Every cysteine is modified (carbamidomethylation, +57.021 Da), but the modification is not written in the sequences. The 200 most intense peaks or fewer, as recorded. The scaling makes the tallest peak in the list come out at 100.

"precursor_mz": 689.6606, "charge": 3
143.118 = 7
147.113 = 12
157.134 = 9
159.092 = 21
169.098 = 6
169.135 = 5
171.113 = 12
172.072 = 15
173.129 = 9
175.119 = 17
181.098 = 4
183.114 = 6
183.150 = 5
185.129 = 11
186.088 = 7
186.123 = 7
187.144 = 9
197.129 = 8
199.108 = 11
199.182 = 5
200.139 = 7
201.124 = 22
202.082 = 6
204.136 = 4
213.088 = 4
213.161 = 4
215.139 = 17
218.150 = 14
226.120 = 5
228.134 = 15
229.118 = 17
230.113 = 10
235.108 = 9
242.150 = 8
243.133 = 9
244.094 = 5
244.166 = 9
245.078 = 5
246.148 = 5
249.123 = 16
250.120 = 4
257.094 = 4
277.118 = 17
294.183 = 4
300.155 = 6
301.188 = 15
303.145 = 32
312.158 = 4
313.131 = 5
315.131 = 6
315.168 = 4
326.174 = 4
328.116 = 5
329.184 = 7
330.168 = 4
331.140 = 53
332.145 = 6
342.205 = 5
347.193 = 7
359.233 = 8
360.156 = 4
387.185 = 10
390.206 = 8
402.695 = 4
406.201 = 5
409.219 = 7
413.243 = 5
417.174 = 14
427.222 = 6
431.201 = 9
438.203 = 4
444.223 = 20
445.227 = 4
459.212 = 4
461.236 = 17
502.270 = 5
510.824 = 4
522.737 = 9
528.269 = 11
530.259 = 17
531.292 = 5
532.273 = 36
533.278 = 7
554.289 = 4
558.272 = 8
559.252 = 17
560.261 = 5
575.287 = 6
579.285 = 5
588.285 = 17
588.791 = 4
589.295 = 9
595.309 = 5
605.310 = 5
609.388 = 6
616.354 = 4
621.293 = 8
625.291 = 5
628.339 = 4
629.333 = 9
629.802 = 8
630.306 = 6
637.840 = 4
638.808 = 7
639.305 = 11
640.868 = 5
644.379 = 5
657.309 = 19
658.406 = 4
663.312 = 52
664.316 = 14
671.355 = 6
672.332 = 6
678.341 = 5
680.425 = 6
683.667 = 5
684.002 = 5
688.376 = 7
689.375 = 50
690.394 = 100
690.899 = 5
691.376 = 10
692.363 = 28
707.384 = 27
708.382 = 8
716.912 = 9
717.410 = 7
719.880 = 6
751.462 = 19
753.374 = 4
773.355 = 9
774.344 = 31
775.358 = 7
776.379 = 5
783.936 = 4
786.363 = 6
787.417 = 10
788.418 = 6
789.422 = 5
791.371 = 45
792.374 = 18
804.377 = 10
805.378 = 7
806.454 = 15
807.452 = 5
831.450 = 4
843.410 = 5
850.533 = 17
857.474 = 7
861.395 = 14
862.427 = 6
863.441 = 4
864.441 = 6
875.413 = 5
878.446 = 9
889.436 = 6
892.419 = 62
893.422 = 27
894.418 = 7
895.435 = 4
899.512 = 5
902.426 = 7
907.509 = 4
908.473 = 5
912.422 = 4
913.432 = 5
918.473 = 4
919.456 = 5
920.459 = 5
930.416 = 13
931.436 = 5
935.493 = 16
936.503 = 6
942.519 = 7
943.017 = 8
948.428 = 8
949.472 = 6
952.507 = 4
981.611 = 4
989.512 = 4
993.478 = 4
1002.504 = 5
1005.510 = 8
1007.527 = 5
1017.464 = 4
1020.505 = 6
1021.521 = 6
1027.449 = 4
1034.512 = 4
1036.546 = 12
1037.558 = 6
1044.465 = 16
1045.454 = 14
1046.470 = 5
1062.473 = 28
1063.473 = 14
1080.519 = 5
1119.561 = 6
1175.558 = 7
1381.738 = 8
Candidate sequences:
  TPTLDEFGSNLTQMANEAK: high, 95%
  PTTLDEFGSNLTQMANEAK: very low, 5%
The order of two neighbouring residues is in doubt.
Chemical formula: C87H139N23O33S
Monoisotopic mass: 2065.9626 Da
Cleavages seen: 17 of 18
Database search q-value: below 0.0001
Measured neutral mass: 2065.960 Da
Fragment matches for the first candidate: 892.419 (y8), 331.140 (internal QMA), 663.312 (y6), 791.371 (y7), 532.273 (y5), 774.344 (y7-NH3), 1062.473 (b10), 893.422 (y8 isotope), 201.124 (y2-NH3), 657.309 (b6), 792.374 (y7 isotope), 461.236 (y4), 1044.465 (b10-H2O), 218.150 (y2), 664.316 (y6 isotope), 1063.473 (b10 isotope), 1045.454 (b10-NH3), 861.395 (b8), 930.416 (b9-H2O), 171.113 (a2), 147.113 (y1), 639.305 (b6-H2O), 528.269 (b5), 199.108 (b2), 804.377 (b7), 387.185 (y7-H2O++), 773.355 (y7-H2O), 948.428 (b9), 1005.510 (y9), 1175.558 (b11), 533.278 (y5 isotope), 347.193 (y3), 329.184 (y3-H2O), 805.378 (b7 isotope), 200.139 (y2-H2O), 894.418 (y8 2nd isotope), 300.155 (b3), 786.363 (b7-H2O), 315.131 (internal ANE), 427.222 (internal PTLD), 332.145 (internal QMA isotope), 413.243 (b4), 875.413 (y16-H2O++), 776.379 (a7), 181.098 (b2-H2O), 438.203 (y8-NH3++), 459.212 (internal TLDE), 315.168 (internal SNL), 330.168 (y3-NH3)

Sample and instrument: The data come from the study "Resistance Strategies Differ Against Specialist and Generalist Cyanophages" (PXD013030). Experimental condition: organism: Synechococcus; treatment: cyanophage infection. Digested with trypsin. Tandem mass spectra were obtained on Q Exactive by means of HCD fragmentation.